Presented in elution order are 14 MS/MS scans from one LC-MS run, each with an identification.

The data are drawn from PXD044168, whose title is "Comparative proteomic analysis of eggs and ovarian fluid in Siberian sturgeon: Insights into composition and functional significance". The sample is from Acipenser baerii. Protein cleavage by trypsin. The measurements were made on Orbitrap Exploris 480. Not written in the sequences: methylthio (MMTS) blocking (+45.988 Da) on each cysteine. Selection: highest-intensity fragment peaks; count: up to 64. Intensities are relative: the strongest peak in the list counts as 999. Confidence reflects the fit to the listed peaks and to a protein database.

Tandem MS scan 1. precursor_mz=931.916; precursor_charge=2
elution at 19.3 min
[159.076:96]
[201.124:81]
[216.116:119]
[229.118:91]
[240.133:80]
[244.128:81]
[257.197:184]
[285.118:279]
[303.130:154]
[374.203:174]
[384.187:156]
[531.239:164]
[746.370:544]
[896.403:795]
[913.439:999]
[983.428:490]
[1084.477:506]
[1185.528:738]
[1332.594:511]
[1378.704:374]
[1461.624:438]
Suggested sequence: SASGVEFTTSGSSNTDTSK, fairly high
Mods: none
Chemical formula: C74H119N21O35
Calculated mass: 1861.8177 Da
Bond coverage: 8 of 18
Order not fixed by the main ion series: S1-A2, S3-G4, G11-K19
Peaks accounted for: b2 (159.08) | int(VE-CO) (201.12) | int(VE) (229.12) | int(SGV) (244.13) | b4-H2O (285.12) | b4 (303.13) | b5-H2O (384.19) | b6 (531.24) | y9 (896.40) | y10 (983.43) | y11 (1084.48) | y12 (1185.53) | y13 (1332.59) | y14 (1461.62)

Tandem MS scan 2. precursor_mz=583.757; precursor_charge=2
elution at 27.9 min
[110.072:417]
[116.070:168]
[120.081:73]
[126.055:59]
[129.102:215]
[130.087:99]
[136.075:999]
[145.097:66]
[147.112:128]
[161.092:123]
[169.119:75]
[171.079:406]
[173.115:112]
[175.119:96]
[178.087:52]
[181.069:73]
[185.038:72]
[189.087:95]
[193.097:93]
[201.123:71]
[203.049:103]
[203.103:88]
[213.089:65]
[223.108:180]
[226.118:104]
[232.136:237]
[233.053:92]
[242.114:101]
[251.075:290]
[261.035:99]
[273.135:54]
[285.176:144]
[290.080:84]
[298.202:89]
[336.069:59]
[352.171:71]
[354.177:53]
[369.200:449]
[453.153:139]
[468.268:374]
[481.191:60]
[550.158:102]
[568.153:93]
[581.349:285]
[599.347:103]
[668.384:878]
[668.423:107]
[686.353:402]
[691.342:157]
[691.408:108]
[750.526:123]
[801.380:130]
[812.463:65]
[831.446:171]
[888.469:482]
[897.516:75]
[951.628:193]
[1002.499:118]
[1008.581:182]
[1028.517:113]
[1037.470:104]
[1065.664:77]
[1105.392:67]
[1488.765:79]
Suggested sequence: ECGYSLVHGR, high
Mods: only the fixed ones
Chemical formula: C48H75N15O15S2
Calculated mass: 1165.5008 Da
Bond coverage: 8 of 9
Order not fixed by the main ion series: H8-G9
Peaks accounted for: imm. H (110.07) | imm. Y (136.08) | y1 (175.12) | int(SL) (201.12) | b2-H2O (261.04) | b3 (336.07) | y3-NH3 (352.17) | y3 (369.20) | y4 (468.27) | b5-H2O (568.15) | y5 (581.35) | y6 (668.38) | y7 (831.45) | y8 (888.47) | y9 (1037.47)

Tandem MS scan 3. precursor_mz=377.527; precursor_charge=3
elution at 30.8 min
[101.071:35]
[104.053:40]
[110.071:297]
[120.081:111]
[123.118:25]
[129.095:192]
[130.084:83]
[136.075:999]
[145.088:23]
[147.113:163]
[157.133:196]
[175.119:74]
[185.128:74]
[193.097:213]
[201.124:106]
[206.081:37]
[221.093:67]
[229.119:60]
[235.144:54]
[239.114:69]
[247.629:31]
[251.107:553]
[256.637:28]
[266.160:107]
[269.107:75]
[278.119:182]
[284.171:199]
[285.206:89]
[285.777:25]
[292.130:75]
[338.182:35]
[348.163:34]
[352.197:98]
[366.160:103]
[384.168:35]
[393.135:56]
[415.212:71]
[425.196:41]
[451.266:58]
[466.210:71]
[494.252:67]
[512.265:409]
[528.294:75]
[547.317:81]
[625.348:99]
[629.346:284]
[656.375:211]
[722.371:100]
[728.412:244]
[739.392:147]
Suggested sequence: LDYNLPMHK, high
Mods: none
Chemical formula: C51H79N13O14S
Calculated mass: 1129.5590 Da
Bond coverage: 7 of 8
Order not fixed by the main ion series: L1-D2
Peaks accounted for: imm. M (104.05) | imm. H (110.07) | y1-NH3 (130.08) | imm. Y (136.08) | y1 (147.11) | a2 (201.12) | b2 (229.12) | y4++ (256.64) | y2-H2O (266.16) | int(MH) (269.11) | y2 (284.17) | int(PMH) (366.16) | y3 (415.21) | y4-H2O (494.25) | y4 (512.27) | y5 (625.35) | y6-NH3 (722.37) | y6 (739.39)

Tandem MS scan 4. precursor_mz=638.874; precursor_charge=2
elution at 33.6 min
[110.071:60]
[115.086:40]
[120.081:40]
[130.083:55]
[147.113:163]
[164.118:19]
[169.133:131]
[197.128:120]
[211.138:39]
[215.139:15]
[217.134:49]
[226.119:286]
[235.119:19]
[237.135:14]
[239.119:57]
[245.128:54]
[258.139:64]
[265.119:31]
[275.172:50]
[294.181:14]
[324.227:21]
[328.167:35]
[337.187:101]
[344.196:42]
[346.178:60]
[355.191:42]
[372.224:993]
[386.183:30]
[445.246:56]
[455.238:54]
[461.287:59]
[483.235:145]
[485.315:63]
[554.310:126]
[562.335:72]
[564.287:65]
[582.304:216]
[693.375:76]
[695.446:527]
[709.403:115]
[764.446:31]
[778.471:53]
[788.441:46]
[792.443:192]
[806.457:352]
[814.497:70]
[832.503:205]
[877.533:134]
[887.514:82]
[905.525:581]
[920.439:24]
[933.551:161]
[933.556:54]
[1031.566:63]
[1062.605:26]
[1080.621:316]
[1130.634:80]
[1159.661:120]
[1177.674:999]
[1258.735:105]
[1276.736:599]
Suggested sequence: VPFTHPLIPQK, high
Mods: none
Chemical formula: C62H97N15O14
Calculated mass: 1275.7339 Da
Bond coverage: 9 of 10
Order not fixed by the main ion series: P6-L7
Peaks accounted for: imm. H (110.07) | imm. F (120.08) | y1 (147.11) | a2 (169.13) | b2 (197.13) | int(PF-CO) (217.13) | int(PQ) (226.12) | int(HP) (235.12) | int(PF) (245.13) | y2 (275.17) | int(PLI) (324.23) | int(PFT-H2O) (328.17) | b3 (344.20) | int(PFT) (346.18) | y3 (372.22) | int(FTH) (386.18) | b4 (445.25) | int(HPLI) (461.29) | int(PFTH) (483.24) | y4 (485.32) | a5 (554.31) | b5-H2O (564.29) | b5 (582.30) | int(PFTHPL) (693.38) | y6 (695.45) | a7 (764.45) | b7 (792.44) | y7 (832.50) | a8 (877.53) | b8-H2O (887.51) | b8 (905.53) | y8 (933.55) | y9-H2O (1062.61) | y9 (1080.62) | b10 (1130.63) | y10-H2O (1159.66) | y10 (1177.67) | p (1276.74)

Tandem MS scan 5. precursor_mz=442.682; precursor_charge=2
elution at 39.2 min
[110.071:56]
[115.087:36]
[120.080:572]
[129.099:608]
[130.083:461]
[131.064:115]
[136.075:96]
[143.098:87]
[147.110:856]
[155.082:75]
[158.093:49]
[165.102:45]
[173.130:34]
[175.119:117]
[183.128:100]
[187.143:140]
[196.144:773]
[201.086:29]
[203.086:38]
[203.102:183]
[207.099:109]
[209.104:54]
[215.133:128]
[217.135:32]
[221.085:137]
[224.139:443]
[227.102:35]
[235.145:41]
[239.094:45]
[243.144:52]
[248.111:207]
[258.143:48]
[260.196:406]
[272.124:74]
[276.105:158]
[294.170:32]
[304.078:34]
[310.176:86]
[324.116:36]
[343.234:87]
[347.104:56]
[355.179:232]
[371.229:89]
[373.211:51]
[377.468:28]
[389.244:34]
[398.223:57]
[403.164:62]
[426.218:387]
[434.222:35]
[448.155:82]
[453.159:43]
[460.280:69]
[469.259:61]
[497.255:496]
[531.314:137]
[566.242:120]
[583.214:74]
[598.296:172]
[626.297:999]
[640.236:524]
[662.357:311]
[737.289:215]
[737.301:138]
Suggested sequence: FPGCMAGR, fairly high
Mods: only the fixed ones
Chemical formula: C36H57N11O9S3
Calculated mass: 883.3503 Da
Bond coverage: 5 of 7
Source protein: phosphoenolpyruvate carboxykinase (GTP) (A0A0C4FY41)
Position in protein: 145-152
Order not fixed by the main ion series: M5-G7
Peaks accounted for: imm. F (120.08) | y1-NH3 (158.09) | y1 (175.12) | a2 (217.14) | y4 (434.22) | y5 (583.21) | y6 (640.24) | y7 (737.29)

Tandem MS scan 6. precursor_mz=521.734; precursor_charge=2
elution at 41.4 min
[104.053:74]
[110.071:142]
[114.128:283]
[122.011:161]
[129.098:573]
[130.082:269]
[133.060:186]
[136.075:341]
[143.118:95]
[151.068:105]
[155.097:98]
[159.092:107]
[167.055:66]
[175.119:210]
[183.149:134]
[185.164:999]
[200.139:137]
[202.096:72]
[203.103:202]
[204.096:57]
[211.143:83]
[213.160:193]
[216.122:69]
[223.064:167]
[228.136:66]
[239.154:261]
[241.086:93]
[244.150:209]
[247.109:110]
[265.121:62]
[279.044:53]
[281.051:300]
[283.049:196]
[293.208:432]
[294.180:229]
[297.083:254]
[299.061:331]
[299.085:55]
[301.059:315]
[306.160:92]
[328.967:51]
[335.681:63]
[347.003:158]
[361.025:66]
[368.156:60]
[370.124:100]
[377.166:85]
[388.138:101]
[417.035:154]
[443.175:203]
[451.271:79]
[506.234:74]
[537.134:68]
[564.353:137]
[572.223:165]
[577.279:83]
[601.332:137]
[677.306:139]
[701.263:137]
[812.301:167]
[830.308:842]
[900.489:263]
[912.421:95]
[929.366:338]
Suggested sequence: LVEEECFK, high
Mods: only the fixed ones
Chemical formula: C45H71N9O15S2
Calculated mass: 1041.4511 Da
Bond coverage: 6 of 7
Order not fixed by the main ion series: F7-K8
Peaks accounted for: a2 (185.16) | b2 (213.16) | y2 (294.18) | int(EEE-H2O) (370.12) | int(EEE) (388.14) | y3 (443.18) | int(EEEC) (537.13) | y4 (572.22) | y5 (701.26) | y6-H2O (812.30) | y6 (830.31) | y7 (929.37)

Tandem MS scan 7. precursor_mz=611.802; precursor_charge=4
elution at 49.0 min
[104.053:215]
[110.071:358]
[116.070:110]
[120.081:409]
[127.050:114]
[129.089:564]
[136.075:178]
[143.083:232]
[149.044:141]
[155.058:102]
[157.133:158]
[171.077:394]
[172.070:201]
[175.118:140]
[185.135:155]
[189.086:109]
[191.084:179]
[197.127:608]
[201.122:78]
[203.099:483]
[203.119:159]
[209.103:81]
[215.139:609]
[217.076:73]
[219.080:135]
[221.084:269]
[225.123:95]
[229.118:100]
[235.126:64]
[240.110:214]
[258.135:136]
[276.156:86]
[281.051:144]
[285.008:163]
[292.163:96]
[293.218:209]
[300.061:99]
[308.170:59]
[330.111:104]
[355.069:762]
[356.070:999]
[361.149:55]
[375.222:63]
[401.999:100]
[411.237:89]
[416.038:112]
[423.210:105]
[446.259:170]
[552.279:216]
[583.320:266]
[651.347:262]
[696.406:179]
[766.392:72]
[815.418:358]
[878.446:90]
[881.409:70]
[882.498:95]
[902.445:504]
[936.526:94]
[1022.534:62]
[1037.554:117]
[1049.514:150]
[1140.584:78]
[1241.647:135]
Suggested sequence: EIESMVEQEKTEESVIHAVEK, fairly high
Mods: none
Chemical formula: C103H170N26O40S
Calculated mass: 2443.1788 Da
Bond coverage: 9 of 20
Order not fixed by the main ion series: E1-V6, E7-K10, S14-V15, E20-K21
Peaks accounted for: imm. M (104.05) | imm. H (110.07) | a2 (215.14) | b2-H2O (225.12) | y2 (276.16) | y5++ (292.16) | y3 (375.22) | y4 (446.26) | y5 (583.32) | y6 (696.41) | y15++ (878.45) | y8 (882.50) | y10 (1140.58) | y11 (1241.65)

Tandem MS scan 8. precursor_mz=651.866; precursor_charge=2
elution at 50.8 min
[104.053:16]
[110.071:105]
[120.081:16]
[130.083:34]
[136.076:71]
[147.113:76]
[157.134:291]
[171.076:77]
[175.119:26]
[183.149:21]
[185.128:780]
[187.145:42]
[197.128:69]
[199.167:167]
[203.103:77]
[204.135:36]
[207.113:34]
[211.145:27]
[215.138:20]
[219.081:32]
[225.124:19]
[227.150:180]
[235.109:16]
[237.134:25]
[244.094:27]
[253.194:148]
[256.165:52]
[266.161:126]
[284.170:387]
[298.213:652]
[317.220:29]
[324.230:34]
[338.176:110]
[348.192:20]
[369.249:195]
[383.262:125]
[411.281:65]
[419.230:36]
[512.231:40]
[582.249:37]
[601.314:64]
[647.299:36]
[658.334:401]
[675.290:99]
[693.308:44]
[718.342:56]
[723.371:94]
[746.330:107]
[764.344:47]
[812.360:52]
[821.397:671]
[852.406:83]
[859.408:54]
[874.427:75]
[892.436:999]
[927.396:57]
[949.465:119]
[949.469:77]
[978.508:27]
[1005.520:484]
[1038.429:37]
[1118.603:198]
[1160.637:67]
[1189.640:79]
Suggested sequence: IALLAYGSMVHK, high
Mods: none
Chemical formula: C60H99N15O15S
Calculated mass: 1301.7166 Da
Bond coverage: 9 of 11
Order not fixed by the main ion series: S8-V10
Peaks accounted for: imm. M (104.05) | imm. H (110.07) | imm. Y (136.08) | y1 (147.11) | a2 (157.13) | b2 (185.13) | int(AY-CO) (207.11) | int(SM) (219.08) | int(AY) (235.11) | int(VH) (237.13) | y2-H2O (266.16) | y2 (284.17) | b3 (298.21) | int(LAY) (348.19) | int(ALLA) (369.25) | y5 (601.31) | y6 (658.33) | y7 (821.40) | y8-H2O (874.43) | y8 (892.44) | y9 (1005.52) | y10 (1118.60) | y11 (1189.64)

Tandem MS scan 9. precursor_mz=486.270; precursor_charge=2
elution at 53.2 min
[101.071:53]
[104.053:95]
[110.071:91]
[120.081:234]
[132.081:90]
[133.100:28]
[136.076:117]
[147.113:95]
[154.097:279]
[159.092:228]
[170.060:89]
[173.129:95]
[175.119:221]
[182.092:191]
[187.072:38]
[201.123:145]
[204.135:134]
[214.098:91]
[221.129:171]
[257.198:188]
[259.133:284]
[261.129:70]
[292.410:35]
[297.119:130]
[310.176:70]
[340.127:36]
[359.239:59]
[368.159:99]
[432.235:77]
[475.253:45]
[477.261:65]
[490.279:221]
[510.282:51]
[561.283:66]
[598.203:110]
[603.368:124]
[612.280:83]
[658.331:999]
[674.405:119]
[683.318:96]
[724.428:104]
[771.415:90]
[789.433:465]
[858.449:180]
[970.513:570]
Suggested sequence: LSLPEAWR, high
Mods: none
Chemical formula: C45H70N12O12
Calculated mass: 970.5236 Da
Bond coverage: 6 of 7
Order not fixed by the main ion series: A6-W7
Peaks accounted for: imm. W (159.09) | a2 (173.13) | y1 (175.12) | b2 (201.12) | y3 (432.24) | p-H2O++ (477.26) | y4 (561.28) | y5 (658.33) | y6 (771.42) | y7 (858.45)

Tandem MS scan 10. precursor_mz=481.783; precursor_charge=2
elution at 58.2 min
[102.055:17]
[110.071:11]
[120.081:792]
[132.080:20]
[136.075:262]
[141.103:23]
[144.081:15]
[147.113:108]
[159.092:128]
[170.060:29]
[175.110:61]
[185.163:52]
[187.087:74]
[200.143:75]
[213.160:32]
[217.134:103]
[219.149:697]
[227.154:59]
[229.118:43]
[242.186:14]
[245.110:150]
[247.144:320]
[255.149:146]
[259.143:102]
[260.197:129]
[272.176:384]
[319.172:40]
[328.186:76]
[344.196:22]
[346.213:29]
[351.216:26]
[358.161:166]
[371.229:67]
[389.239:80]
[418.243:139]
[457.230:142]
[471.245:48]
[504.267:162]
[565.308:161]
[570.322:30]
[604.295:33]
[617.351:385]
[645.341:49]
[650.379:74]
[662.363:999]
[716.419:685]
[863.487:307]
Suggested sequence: VFVLDELK, high
Mods: none
Chemical formula: C46H75N9O13
Calculated mass: 961.5484 Da
Bond coverage: 7 of 7
Order not fixed by the main ion series: none
Peaks accounted for: imm. E (102.06) | imm. F (120.08) | y1 (147.11) | int(VL-CO) (185.16) | int(VL) (213.16) | a2 (219.15) | int(LD) (229.12) | y2-H2O (242.19) | b2 (247.14) | y2 (260.20) | int(VLD) (328.19) | b3 (346.21) | int(LDE) (358.16) | y3-H2O (371.23) | y3 (389.24) | int(VLDE) (457.23) | int(LDEL) (471.25) | y4 (504.27) | y5 (617.35) | y6 (716.42) | y7 (863.49)

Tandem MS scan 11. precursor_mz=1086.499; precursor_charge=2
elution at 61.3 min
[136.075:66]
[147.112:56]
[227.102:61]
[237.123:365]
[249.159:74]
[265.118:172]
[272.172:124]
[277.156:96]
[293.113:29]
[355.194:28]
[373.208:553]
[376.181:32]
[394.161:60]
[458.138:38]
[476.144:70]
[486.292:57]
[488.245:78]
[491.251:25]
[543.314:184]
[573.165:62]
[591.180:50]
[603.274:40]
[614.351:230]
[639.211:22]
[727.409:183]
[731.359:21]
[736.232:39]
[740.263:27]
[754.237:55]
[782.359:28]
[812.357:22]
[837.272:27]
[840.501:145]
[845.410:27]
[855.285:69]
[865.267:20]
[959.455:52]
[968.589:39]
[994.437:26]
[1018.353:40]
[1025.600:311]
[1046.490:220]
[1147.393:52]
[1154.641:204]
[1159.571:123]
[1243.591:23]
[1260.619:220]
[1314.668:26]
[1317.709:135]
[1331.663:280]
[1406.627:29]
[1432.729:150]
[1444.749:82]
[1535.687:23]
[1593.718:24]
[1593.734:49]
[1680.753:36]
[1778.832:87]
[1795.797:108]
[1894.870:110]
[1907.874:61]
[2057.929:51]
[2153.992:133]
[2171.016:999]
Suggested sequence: LYVDSCIATLSDNKDSEPR, fairly high
Mods: only the fixed ones
Chemical formula: C90H146N24O34S2
Calculated mass: 2170.9875 Da
Bond coverage: 7 of 18
Order not fixed by the main ion series: L1-Y2, V3-D4, S5-D12, S16-E17, P18-R19
Peaks accounted for: imm. Y (136.08) | a2 (249.16) | y2 (272.17) | b2 (277.16) | y4 (488.25) | b4 (491.25) | y5 (603.27) | y6 (731.36) | y7 (845.41) | b9-H2O (994.44) | y11-H2O (1243.59)

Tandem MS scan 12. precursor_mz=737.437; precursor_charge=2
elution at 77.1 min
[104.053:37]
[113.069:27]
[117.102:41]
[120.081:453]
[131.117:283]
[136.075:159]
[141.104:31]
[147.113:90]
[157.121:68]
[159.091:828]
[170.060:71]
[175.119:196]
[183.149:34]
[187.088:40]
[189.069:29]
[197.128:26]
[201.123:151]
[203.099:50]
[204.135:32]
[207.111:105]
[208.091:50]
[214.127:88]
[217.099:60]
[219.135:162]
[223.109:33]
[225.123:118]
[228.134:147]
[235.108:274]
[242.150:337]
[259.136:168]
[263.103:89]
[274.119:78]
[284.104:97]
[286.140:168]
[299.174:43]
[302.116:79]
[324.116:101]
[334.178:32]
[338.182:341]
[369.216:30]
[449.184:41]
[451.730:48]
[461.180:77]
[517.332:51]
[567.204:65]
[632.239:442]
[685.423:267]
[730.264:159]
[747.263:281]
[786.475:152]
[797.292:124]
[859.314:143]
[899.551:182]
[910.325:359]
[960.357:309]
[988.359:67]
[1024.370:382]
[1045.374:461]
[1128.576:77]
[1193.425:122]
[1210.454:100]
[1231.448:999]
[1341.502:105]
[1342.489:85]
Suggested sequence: YAVQLLTPASLLGK, fairly high
Mods: none
Chemical formula: C69H116N16O19
Calculated mass: 1472.8603 Da
Bond coverage: 8 of 13
Order not fixed by the main ion series: Y1-A2, Q4-L5, P8-A9, S10-L12
Peaks accounted for: imm. Y (136.08) | y1 (147.11) | y2 (204.14) | a2 (207.11) | b2-H2O (217.10) | b2 (235.11) | b3 (334.18) | y5 (517.33) | y7 (685.42) | y8 (786.48) | y9 (899.55)
Likely co-fragmented peptide: DIGMVYTEQCDR (2+), giving y1 (175.12) | b3 (286.14) | y4 (567.20) | y6 (797.29) | y7 (960.36)

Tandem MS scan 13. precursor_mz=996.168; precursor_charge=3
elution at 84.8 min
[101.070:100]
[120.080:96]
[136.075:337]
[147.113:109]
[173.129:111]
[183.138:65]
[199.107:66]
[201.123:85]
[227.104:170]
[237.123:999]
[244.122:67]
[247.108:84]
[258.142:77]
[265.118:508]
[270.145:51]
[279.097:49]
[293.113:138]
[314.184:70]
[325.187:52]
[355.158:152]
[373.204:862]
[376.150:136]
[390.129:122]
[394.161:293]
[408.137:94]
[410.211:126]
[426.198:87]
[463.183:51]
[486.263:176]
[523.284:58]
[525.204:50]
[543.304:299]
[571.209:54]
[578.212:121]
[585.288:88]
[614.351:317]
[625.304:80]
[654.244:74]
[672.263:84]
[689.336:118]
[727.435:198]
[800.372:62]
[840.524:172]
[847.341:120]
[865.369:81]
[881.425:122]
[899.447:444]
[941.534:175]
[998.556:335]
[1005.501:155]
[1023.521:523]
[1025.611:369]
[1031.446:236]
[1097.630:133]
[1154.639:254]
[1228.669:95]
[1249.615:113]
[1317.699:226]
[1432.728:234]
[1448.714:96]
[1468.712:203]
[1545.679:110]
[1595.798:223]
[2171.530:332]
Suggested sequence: SILAGEHDSLPEQAFYMVGPIEEVVQK, fairly high
Mods: none
Chemical formula: C134H208N32O43S
Calculated mass: 2985.4794 Da
Bond coverage: 11 of 26
Order not fixed by the main ion series: S1-I2, L3-L10, P11-E12, P20-Q26
Peaks accounted for: imm. Q (101.07) | imm. F (120.08) | imm. Y (136.08) | y1 (147.11) | a2 (173.13) | b2 (201.12) | y2-NH3 (258.14) | int(PEQA) (426.20) | b12++ (625.30) | b13++ (689.34) | y8 (941.53) | y9 (998.56) | b10-H2O (1005.50) | b10 (1023.52) | y10 (1097.63) | y11 (1228.67) | b12 (1249.62) | b14 (1448.71) | b15 (1595.80)

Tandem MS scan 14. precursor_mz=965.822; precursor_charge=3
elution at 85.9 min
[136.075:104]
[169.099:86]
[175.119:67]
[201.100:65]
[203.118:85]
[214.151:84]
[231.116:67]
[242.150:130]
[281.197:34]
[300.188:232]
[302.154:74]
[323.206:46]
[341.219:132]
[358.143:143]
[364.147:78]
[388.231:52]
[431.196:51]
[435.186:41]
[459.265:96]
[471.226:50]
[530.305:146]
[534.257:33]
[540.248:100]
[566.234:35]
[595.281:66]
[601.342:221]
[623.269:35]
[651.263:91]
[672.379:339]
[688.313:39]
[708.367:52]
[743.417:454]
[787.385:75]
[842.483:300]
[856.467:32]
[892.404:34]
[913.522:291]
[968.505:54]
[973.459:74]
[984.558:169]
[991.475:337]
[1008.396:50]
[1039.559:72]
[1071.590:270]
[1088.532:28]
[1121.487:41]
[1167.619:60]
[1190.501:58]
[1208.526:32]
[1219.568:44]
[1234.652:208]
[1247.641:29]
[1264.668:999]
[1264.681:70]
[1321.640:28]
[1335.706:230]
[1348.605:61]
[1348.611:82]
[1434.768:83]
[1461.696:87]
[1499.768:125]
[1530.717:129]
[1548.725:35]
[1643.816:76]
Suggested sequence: QIVPTCVGFPMEISLYSAAVAAAAANVR, high
Mods: only the fixed ones
Chemical formula: C128H207N33O37S3
Calculated mass: 2894.4493 Da
Bond coverage: 22 of 27
Source protein: Vitellogenin (EOD39_12989, A0A662YPP2)
Position in protein: 787-814
Order not fixed by the main ion series: Q1-I2, P4-C6, G8-F9, N26-V27
Peaks accounted for: imm. Y (136.08) | y1 (175.12) | b2 (242.15) | b3-H2O (323.21) | b3 (341.22) | int(PME) (358.14) | y3 (388.23) | y4 (459.27) | int(PMEI) (471.23) | y5 (530.31) | y6 (601.34) | int(PTCVGF) (651.26) | y7 (672.38) | b6 (688.31) | y8 (743.42) | b7 (787.39) | y9 (842.48) | y10 (913.52) | b9-H2O (973.46) | y11 (984.56) | b9 (991.48) | y12 (1071.59) | b10 (1088.53) | b11 (1219.57) | y13 (1234.65) | b12 (1348.61) | y15 (1434.77) | b13 (1461.70) | b14-H2O (1530.72) | b14 (1548.73)